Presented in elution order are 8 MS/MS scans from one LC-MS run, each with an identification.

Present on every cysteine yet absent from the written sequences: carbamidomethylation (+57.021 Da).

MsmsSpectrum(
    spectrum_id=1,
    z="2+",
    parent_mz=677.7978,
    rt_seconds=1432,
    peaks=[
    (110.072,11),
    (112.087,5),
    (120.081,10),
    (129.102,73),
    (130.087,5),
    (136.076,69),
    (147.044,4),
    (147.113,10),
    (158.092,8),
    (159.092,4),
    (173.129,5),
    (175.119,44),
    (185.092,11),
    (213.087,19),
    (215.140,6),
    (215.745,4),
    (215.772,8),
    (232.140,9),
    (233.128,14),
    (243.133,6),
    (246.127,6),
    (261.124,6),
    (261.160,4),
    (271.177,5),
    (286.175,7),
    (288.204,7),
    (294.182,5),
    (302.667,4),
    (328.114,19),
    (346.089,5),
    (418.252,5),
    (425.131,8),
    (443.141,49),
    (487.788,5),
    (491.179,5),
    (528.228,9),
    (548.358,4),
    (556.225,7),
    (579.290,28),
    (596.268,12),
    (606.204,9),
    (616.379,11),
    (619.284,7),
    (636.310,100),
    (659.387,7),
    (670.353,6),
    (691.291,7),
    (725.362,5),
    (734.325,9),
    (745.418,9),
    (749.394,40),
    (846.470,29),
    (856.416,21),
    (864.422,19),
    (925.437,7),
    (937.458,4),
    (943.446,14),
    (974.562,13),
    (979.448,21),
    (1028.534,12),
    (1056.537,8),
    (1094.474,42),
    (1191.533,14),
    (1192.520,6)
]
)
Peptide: YPDDDIGPSYGR
Estimated probability: 99%
Runners-up: n/a
Chemical formula: C59H83N15O22 | Backbone bonds with an ion: 9 of 11 | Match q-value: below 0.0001
Labelled peaks:
| m/z | ion |
|---|---|
| 112.09 | imm. R-NH3 |
| 136.08 | imm. Y |
| 158.09 | y1-NH3 |
| 175.12 | y1 |
| 185.09 | internal PS |
| 213.09 | internal PD |
| 232.14 | y2 |
| 233.13 | a2 |
| 261.12 | b2 |
| 328.11 | internal PDD |
| 346.09 | internal DDD |
| 443.14 | internal PDDD |
| 491.18 | b4 |
| 556.23 | internal PDDDI |
| 579.29 | y5 |
| 596.27 | y11++ |
| 606.20 | b5 |
| 619.28 | y6-NH3 |
| 636.31 | y6 |
| 749.39 | y7 |
| 864.42 | y8 |
| 979.45 | y9 |
| 1094.47 | y10 |
| 1191.53 | y11 |

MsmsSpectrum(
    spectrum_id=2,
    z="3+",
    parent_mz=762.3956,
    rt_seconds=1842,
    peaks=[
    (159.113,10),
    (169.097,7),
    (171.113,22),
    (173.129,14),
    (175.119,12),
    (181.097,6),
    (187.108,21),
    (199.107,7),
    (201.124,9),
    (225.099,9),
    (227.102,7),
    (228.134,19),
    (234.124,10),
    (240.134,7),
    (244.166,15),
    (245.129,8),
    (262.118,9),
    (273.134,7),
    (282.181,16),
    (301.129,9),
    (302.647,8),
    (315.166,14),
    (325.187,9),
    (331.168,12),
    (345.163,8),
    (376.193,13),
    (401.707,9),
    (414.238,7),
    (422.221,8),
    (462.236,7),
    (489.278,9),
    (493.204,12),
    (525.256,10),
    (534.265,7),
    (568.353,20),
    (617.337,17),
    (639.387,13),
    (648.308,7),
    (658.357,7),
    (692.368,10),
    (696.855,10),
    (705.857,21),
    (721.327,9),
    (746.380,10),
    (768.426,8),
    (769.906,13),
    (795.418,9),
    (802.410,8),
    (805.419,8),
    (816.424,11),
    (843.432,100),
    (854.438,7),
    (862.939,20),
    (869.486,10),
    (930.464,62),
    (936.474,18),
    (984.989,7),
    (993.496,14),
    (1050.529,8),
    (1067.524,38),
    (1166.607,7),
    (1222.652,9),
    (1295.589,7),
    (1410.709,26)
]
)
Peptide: VSLNFGEKPFVHSPEQISGGR
Estimated probability: 99%
Runners-up: n/a
Chemical formula: C102H157N29O31 | Backbone bonds with an ion: 14 of 20 | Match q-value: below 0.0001
Labelled peaks:
| m/z | ion |
|---|---|
| 159.11 | a2 |
| 169.10 | b2-H2O |
| 173.13 | internal SL-CO |
| 175.12 | y1 |
| 187.11 | b2 |
| 199.11 | internal PE-CO |
| 201.12 | internal SL |
| 225.10 | internal HS |
| 227.10 | internal PE |
| 228.13 | internal LN |
| 234.12 | internal NF-CO |
| 245.13 | internal PF |
| 262.12 | internal NF |
| 282.18 | b3-H2O |
| 315.17 | internal SLN |
| 376.19 | y4 |
| 414.24 | b4 |
| 422.22 | y8++ |
| 462.24 | internal SLNF |
| 489.28 | y5 |
| 525.26 | y10-H2O++ |
| 534.27 | y10++ |
| 617.34 | y6 |
| 696.86 | y13-H2O++ |
| 705.86 | y13++ |
| 746.38 | y7 |
| 769.91 | y14++ |
| 843.43 | y8 |
| 862.94 | y16++ |
| 930.46 | y9 |
| 936.47 | y17++ |
| 984.99 | y18-NH3++ |
| 993.50 | y18++ |
| 1067.52 | y10 |
| 1410.71 | y13 |

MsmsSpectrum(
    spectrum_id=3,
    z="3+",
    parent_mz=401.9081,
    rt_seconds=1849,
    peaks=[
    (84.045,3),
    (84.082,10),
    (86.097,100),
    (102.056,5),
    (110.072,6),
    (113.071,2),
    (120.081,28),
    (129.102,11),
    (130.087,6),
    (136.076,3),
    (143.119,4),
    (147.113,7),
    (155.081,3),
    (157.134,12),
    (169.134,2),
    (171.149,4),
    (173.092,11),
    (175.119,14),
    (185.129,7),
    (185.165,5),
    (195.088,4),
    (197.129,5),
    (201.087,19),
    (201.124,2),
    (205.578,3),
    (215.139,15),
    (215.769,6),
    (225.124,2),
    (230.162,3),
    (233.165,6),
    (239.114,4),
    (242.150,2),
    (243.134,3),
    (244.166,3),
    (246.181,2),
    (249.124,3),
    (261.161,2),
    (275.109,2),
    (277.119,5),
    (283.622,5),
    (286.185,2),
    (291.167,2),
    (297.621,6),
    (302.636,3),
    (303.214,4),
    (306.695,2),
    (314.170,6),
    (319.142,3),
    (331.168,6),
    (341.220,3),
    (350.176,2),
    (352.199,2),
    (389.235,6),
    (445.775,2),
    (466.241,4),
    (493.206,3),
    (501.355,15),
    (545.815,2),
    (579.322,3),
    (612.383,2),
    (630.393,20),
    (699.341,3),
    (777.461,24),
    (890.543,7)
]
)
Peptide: IAELFEVVKR
Estimated probability: 99%
Runners-up: n/a
Chemical formula: C56H94N14O15 | Backbone bonds with an ion: 8 of 9 | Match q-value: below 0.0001
Labelled peaks:
| m/z | ion |
|---|---|
| 84.05 | imm. E-H2O |
| 84.08 | imm. K-NH3 |
| 86.10 | imm. L/I |
| 102.06 | imm. E |
| 120.08 | imm. F |
| 157.13 | a2 |
| 173.09 | internal AE-CO |
| 175.12 | y1 |
| 185.13 | b2 |
| 201.09 | internal AE |
| 215.14 | internal EL-CO |
| 225.12 | internal EL-H2O |
| 233.17 | internal LF-CO |
| 243.13 | internal EL |
| 249.12 | internal FE-CO |
| 261.16 | internal LF |
| 277.12 | internal FE |
| 286.19 | y2-NH3 |
| 303.21 | y2 |
| 306.70 | y5-H2O++ |
| 314.17 | b3 |
| 389.24 | y6++ |
| 445.78 | y7++ |
| 501.36 | y4 |
| 545.82 | y9++ |
| 612.38 | y5-H2O |
| 630.39 | y5 |
| 777.46 | y6 |
| 890.54 | y7 |
Apparently also in the isolation window: THINLIVIGHVDSGK, 4+, precursor 401.48. Ions: y1 147.11, b2 239.11, y3 291.17, b3 352.20, b4 466.24, b5 579.32, y7 699.34

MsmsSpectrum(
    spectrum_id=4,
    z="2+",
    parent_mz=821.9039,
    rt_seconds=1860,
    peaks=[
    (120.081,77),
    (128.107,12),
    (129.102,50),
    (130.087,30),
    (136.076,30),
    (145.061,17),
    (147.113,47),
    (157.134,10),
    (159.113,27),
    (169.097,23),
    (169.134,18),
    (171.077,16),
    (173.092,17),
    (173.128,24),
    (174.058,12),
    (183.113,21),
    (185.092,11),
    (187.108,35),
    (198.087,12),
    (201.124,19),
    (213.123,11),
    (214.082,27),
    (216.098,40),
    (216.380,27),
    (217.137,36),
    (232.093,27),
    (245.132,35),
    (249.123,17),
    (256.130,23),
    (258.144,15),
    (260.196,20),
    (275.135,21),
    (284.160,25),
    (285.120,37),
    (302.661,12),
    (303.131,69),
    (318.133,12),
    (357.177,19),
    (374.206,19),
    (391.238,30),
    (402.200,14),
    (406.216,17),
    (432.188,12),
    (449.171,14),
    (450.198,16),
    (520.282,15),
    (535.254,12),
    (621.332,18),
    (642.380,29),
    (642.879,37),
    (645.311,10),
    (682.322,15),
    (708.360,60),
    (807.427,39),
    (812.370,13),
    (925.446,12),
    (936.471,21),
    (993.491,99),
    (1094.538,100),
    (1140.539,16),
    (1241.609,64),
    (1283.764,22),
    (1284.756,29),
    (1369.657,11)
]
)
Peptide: VSSGAFTGEVSTEMIK
Estimated probability: 99%
Runners-up: n/a
Chemical formula: C70H115N17O26S | Backbone bonds with an ion: 13 of 15 | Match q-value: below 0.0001
Labelled peaks:
| m/z | ion |
|---|---|
| 120.08 | imm. F |
| 129.10 | y1-H2O |
| 130.09 | y1-NH3 |
| 145.06 | internal SG |
| 147.11 | y1 |
| 159.11 | a2 |
| 169.10 | b2-H2O |
| 187.11 | b2 |
| 198.09 | internal SGA-H2O |
| 214.08 | internal SSG-H2O |
| 216.10 | internal SGA |
| 217.14 | internal MI-CO |
| 232.09 | internal SSG |
| 245.13 | internal MI |
| 249.12 | internal FT |
| 256.13 | b3-H2O |
| 260.20 | y2 |
| 303.13 | internal SSGA |
| 374.21 | a5 |
| 391.24 | y3 |
| 402.20 | b5 |
| 449.17 | internal STEM |
| 520.28 | y4 |
| 621.33 | y5 |
| 708.36 | y6 |
| 807.43 | y7 |
| 936.47 | y8 |
| 993.49 | y9 |
| 1094.54 | y10 |
| 1241.61 | y11 |
| 1369.66 | y13 |

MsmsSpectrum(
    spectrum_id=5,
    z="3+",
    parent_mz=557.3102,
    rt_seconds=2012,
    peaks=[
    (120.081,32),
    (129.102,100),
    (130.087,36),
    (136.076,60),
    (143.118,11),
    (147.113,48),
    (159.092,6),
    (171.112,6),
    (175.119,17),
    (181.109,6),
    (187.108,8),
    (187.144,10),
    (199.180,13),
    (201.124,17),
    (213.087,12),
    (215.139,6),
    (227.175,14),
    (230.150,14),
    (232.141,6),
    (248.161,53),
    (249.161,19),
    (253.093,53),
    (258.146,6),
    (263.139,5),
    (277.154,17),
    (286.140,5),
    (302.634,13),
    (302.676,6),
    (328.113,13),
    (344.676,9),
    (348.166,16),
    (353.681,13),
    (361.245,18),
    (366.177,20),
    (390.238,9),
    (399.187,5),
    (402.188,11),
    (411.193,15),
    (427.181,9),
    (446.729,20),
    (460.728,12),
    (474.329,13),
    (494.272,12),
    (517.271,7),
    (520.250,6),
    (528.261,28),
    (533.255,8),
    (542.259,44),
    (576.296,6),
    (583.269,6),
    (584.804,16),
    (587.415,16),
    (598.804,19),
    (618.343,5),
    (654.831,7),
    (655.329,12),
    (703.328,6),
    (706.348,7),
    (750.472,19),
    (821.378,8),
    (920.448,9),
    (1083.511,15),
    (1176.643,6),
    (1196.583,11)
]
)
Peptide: HDIKPDDVYIILTK
Estimated probability: 99%
Runners-up: n/a
Chemical formula: C77H124N18O23 | Backbone bonds with an ion: 11 of 13 | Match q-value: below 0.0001
Labelled peaks:
| m/z | ion |
|---|---|
| 129.10 | y1-H2O |
| 130.09 | y1-NH3 |
| 136.08 | imm. Y |
| 147.11 | y1 |
| 187.14 | internal LT-CO |
| 199.18 | internal II-CO |
| 213.09 | internal PD |
| 215.14 | internal LT |
| 227.18 | internal II |
| 230.15 | y2-H2O |
| 248.16 | y2 |
| 249.16 | internal YI-CO |
| 253.09 | b2 |
| 263.14 | internal VY |
| 277.15 | internal YI |
| 328.11 | internal PDD |
| 344.68 | b6-H2O++ |
| 348.17 | b3-H2O |
| 353.68 | b6++ |
| 361.25 | y3 |
| 366.18 | b3 |
| 390.24 | internal YII |
| 402.19 | b7-H2O++ |
| 411.19 | b7++ |
| 427.18 | internal PDDV |
| 460.73 | b8++ |
| 474.33 | y4 |
| 494.27 | b4 |
| 533.26 | b9-H2O++ |
| 542.26 | b9++ |
| 587.42 | y5 |
| 598.80 | b10++ |
| 703.33 | internal PDDVYI |
| 706.35 | b6 |
| 750.47 | y6 |
| 821.38 | b7 |
| 920.45 | b8 |
| 1083.51 | b9 |
| 1176.64 | y10 |

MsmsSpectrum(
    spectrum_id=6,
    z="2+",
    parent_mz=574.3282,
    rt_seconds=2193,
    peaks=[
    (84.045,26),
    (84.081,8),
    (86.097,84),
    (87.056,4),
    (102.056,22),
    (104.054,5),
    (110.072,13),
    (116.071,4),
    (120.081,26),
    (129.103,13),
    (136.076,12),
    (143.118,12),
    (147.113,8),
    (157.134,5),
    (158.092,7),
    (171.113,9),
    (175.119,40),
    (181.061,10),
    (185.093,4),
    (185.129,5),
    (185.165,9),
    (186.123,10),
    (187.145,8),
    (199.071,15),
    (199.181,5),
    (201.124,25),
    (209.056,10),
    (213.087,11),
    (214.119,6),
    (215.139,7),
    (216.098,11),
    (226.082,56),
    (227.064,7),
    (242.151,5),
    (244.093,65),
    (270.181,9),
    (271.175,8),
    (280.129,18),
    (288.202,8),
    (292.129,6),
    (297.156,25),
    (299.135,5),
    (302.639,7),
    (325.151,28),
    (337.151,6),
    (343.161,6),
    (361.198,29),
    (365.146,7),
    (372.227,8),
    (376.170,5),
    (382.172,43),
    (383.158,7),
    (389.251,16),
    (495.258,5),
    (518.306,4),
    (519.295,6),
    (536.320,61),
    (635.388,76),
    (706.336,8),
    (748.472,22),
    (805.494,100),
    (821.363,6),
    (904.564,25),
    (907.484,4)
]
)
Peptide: ENVGLVFTIR
Estimated probability: 99%
Runners-up: n/a
Chemical formula: C52H86N14O15 | Backbone bonds with an ion: 8 of 9 | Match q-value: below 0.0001
Labelled peaks:
| m/z | ion |
|---|---|
| 84.05 | imm. E-H2O |
| 86.10 | imm. L/I |
| 87.06 | imm. N |
| 102.06 | a1 |
| 120.08 | imm. F |
| 143.12 | internal GL-CO |
| 158.09 | y1-NH3 |
| 171.11 | internal GL |
| 175.12 | y1 |
| 186.12 | internal NV-CO |
| 187.15 | internal TI-CO |
| 214.12 | internal NV |
| 215.14 | internal TI |
| 216.10 | a2 |
| 226.08 | b2-H2O |
| 227.06 | b2-NH3 |
| 244.09 | b2 |
| 270.18 | internal VGL |
| 271.18 | y2-NH3 |
| 288.20 | y2 |
| 325.15 | b3-H2O |
| 343.16 | b3 |
| 372.23 | y3-NH3 |
| 382.17 | b4-H2O |
| 383.16 | b4-NH3 |
| 389.25 | y3 |
| 495.26 | b5-H2O |
| 518.31 | y4-H2O |
| 519.30 | y4-NH3 |
| 536.32 | y4 |
| 635.39 | y5 |
| 748.47 | y6 |
| 805.49 | y7 |
| 904.56 | y8 |

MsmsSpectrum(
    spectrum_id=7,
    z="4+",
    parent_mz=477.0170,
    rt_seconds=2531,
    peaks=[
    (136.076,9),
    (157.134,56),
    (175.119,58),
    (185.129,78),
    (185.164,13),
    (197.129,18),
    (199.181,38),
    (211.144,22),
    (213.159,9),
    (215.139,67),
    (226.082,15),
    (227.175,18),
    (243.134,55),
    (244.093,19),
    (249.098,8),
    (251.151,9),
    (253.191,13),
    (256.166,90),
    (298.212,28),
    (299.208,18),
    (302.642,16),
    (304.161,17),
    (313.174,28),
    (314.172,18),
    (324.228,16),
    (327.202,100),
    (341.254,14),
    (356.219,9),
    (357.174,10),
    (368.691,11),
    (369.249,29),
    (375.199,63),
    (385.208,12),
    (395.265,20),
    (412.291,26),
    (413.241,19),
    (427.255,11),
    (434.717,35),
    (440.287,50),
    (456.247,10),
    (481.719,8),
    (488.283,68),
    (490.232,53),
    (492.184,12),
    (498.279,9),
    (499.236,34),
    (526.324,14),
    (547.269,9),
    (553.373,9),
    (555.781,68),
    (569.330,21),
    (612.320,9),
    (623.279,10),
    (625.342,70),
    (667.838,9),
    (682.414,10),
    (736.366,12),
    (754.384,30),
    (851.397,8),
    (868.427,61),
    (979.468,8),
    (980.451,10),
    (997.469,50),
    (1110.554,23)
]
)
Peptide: IALAALEILENEHLAER
Estimated probability: 99%
Runners-up: n/a
Chemical formula: C84H141N23O27 | Backbone bonds with an ion: 15 of 16 | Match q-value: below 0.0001
Labelled peaks:
| m/z | ion |
|---|---|
| 157.13 | a2 |
| 175.12 | y1 |
| 185.13 | b2 |
| 199.18 | internal IL-CO |
| 215.14 | internal LE-CO |
| 226.08 | internal EN-H2O |
| 227.18 | internal IL |
| 243.13 | internal LE |
| 244.09 | internal EN |
| 251.15 | internal HL |
| 256.17 | internal ALA |
| 298.21 | b3 |
| 304.16 | y2 |
| 313.17 | y5++ |
| 314.17 | internal ALE |
| 327.20 | internal ALAA |
| 341.25 | a4 |
| 356.22 | internal LEI |
| 357.17 | internal LEN |
| 368.69 | y6-H2O++ |
| 369.25 | b4 |
| 375.20 | y3 |
| 385.21 | internal AALE |
| 412.29 | a5 |
| 427.26 | internal ALEI |
| 434.72 | y7++ |
| 440.29 | b5 |
| 488.28 | y4 |
| 490.23 | y8-H2O++ |
| 499.24 | y8++ |
| 547.27 | y9-NH3++ |
| 553.37 | b6 |
| 555.78 | y9++ |
| 612.32 | y10++ |
| 625.34 | y5 |
| 667.84 | y11-H2O++ |
| 682.41 | b7 |
| 754.38 | y6 |
| 851.40 | y7-NH3 |
| 868.43 | y7 |
| 979.47 | y8-H2O |
| 980.45 | y8-NH3 |
| 997.47 | y8 |
| 1110.55 | y9 |

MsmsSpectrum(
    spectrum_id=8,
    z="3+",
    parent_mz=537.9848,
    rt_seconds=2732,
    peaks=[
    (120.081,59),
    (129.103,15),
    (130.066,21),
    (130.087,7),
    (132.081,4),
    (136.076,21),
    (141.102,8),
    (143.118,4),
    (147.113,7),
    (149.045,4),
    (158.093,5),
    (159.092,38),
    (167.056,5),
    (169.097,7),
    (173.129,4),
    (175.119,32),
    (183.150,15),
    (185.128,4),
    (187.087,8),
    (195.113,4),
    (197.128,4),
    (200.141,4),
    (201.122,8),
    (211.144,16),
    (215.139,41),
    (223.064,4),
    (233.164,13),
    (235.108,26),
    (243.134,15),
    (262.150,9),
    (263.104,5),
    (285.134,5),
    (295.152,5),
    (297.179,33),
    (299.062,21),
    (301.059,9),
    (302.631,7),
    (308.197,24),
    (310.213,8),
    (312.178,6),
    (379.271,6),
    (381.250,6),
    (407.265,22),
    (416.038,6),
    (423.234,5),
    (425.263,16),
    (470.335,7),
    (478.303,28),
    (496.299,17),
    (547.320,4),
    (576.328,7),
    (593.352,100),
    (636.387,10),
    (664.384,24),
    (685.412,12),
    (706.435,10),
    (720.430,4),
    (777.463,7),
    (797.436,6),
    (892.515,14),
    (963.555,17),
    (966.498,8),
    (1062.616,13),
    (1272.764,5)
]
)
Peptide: LEPPIVAWLPALHR
Estimated probability: 99%
Runners-up: n/a
Chemical formula: C78H122N20O17 | Backbone bonds with an ion: 11 of 13 | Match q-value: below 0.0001
Labelled peaks:
| m/z | ion |
|---|---|
| 141.10 | internal PA-CO |
| 158.09 | y1-NH3 |
| 159.09 | imm. W |
| 169.10 | internal PA |
| 175.12 | y1 |
| 183.15 | internal PI-CO |
| 185.13 | internal AL |
| 195.11 | internal PP |
| 211.14 | internal PI |
| 215.14 | a2 |
| 243.13 | b2 |
| 295.15 | y2-NH3 |
| 297.18 | y5++ |
| 308.20 | internal PPI |
| 310.21 | internal PIV |
| 312.18 | y2 |
| 381.25 | internal PIVA |
| 407.27 | internal PPIV |
| 425.26 | y3 |
| 478.30 | internal PPIVA |
| 496.30 | y4 |
| 576.33 | y5-NH3 |
| 593.35 | y5 |
| 664.38 | internal PPIVAW |
| 685.41 | y12++ |
| 706.44 | y6 |
| 720.43 | b7 |
| 892.52 | y7 |
| 963.56 | y8 |
| 1062.62 | y9 |
| 1272.76 | y11 |

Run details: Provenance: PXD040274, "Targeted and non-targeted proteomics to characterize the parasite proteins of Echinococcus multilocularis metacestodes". Sampled organism(s): Echinococcus multilocularis. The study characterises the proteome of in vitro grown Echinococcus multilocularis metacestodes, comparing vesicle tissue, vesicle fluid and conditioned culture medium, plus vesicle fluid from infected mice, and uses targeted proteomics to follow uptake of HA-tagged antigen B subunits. Experimental condition: material: metacestode vesicle tissue; method: nanoLC C18, Q Exactive, data-dependent label-free. Peptides were generated by digestion with trypsin. Dissociation method: HCD.